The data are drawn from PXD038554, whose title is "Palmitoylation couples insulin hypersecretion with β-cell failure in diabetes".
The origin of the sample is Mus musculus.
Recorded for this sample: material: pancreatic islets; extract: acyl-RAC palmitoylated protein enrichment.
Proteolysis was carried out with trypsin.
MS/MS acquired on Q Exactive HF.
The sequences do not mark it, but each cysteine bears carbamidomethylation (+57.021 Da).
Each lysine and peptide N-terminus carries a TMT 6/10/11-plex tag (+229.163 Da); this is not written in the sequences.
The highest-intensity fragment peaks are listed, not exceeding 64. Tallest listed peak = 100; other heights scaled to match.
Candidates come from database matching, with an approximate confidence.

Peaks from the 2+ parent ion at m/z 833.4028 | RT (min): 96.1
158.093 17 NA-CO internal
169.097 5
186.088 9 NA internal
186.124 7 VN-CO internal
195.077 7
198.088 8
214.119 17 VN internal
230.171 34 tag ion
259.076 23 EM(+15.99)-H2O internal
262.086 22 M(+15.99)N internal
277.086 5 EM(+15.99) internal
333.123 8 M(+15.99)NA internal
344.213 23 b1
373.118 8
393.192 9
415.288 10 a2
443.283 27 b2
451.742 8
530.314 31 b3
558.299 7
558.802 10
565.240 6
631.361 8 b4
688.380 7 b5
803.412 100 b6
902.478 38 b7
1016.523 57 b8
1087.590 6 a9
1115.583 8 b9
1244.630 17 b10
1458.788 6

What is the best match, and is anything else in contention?
NVSTGDVNVEM(+15.99)NAA
Assignment confidence: near certain, 99%